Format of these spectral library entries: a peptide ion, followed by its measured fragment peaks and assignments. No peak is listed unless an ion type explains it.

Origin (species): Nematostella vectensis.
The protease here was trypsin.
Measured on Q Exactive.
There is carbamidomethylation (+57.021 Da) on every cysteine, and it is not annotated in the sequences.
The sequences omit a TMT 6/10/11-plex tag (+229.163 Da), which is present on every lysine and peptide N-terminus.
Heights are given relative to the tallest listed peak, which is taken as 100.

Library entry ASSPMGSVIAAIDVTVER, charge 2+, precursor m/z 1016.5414
112.09 8 immonium R-17
175.12 78 y1
201.12 6 int. VT
229.11 6 int. ID
230.17 79 whole tag
273.21 34 a1
287.13 9 y2-17
301.20 58 b1
304.16 7 y2
360.24 18 a2
371.19 5 int. AAID
388.23 55 b2
403.22 6 y3
447.27 34 a3
457.25 13 b3-18
475.26 75 b3
504.27 12 y4
603.34 100 y5
675.36 10 a5
703.35 15 b5
718.36 10 y6
760.37 11 b6
819.41 6 a7
829.40 6 b7-18
831.45 5 y7
847.41 25 b7
902.48 10 y8
918.48 7 a8
928.46 20 b8-18
946.47 36 b8
973.52 18 y9
1059.56 27 b9
1086.60 15 y10
1130.59 24 b10
1185.67 6 y11
1201.63 16 b11
1272.70 6 y12
1329.72 11 y13
1429.73 13 b13
1460.76 5 y14
1557.81 20 y15
1644.84 6 y16
1731.87 5 y17
P(correct): 90%

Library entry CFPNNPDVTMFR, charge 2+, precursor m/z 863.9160
104.05 6 immonium M
112.09 7 immonium R-17
120.08 17 immonium F
158.09 8 y1-17
175.12 46 y1
212.10 6 int. PN
213.09 12 int. PD
230.17 100 whole tag
305.16 16 y2-17
312.15 5 int. PDV
322.19 6 y2
326.14 8 int. PNN
362.20 43 a1
390.20 98 b1
436.20 6 y3-17
453.23 5 y3
509.27 34 a2
537.27 53 b2
538.22 5 int. PNNPD
554.27 10 y4
653.34 77 y5
748.36 15 b4
751.34 4 y6-17
855.40 13 precursor-17(2+)
962.43 5 y8-17
979.46 8 y8
1074.48 32 b7
1093.50 7 y9
1173.54 9 b8
1190.56 66 y10
1274.59 4 b9
1337.63 23 y11
P(correct): 99%